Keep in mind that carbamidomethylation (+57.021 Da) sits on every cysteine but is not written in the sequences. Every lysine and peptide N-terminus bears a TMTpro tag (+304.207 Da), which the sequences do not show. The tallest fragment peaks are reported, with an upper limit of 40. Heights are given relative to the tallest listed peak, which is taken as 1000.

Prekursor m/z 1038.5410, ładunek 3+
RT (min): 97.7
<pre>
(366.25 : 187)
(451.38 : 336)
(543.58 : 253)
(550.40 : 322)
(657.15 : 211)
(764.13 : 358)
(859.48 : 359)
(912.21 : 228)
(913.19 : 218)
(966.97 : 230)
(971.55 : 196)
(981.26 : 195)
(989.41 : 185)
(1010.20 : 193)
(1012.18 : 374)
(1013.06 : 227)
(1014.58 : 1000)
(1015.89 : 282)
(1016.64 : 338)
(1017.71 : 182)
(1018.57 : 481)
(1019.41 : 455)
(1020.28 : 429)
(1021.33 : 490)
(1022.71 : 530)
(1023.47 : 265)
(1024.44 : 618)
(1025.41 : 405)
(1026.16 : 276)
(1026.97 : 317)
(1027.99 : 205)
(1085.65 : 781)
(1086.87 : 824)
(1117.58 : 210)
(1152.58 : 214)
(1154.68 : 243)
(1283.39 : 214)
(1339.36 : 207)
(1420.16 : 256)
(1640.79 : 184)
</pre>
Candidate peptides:
#1 GGS(+79.97)VQVLEDQELTCQPEPLVVK | fairly high, 90%
PTMs: phosphorylation on S3
Calculated mass: 3112.6013 Da
Precursor error: -0.0 ppm
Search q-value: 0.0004
Fragment ions: 451.38 [y1] | 543.58 [y7++] | 550.40 [y2] | 764.13 [b11++] | 859.48 [y5] | 912.21 [b6] | 971.55 [y6-NH3 or y14-H2O++] | 1014.58 [b16-H3PO4++] | 1085.65 [y7] | 1154.68 [b8] | 1283.39 [b21-H3PO4++] | 1339.36 [y20-H2O++]

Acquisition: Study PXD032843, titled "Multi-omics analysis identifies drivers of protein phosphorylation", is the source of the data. The origin of the sample is Mus musculus. Experimental condition: strain: Collaborative Cross strains (mixed in multiplex); material: kidney; treatment: fasted 6 hours; extract: Fe-NTA phosphopeptide enrichment; multiplexed samples: male and female mice of 58 Collaborative Cross strains plus pooled reference. Proteolytic enzyme: trypsin. Peptide fragmentation: CID. Fragments were measured at unit resolution, so match them within 0.5 m/z.